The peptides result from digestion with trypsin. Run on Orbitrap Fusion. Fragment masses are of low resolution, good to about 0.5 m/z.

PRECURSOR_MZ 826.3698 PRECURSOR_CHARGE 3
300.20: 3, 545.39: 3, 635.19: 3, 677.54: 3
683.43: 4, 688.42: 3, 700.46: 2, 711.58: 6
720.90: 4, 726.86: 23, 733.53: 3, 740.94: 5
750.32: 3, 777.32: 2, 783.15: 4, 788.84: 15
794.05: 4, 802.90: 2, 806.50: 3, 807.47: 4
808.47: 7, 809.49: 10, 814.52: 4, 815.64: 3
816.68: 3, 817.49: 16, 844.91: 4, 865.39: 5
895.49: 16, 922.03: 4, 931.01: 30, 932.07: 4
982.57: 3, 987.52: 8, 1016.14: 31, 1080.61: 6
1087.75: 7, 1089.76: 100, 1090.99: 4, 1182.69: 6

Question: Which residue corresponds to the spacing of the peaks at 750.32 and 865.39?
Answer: Observed difference: 115.07. Matching residue: aspartate (D). Residue mass: 115.03.

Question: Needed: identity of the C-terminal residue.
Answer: Arginine (R).

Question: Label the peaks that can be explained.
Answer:
1089.76,y19²⁺
1016.14,y18²⁺
931.01,y16²⁺
726.86,y19³⁺
895.49,y15²⁺
788.84,y20³⁺
809.49,y13²⁺
987.52,y17²⁺
1087.75,b19²⁺
1182.69,y20²⁺
865.39,y7
740.94,y12²⁺
844.91,y14²⁺
683.43,y11²⁺
300.20,b2
635.19,y5
688.42,b6
545.39,y9²⁺
750.32,y6

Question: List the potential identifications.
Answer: IWFGIATAHDFESHDDTTEER
Estimated confidence: 99%

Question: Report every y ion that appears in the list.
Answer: y5, y6, y7, y9, y11, y12, y13, y14, y15, y16, y17, y18, y19 and y20.

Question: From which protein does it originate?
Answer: Photosystem I P700 chlorophyll a apoprotein A2 (psaB, A0A097A064), residues 21 to 41 (shared; other genes: 3).

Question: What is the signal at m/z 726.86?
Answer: The ion y19³⁺ gives the peak at m/z 726.86; it corresponds to the last 19 residues (FGIATAHDFESHDDTTEER), charge 3+.

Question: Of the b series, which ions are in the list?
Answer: b2, b6 and b19.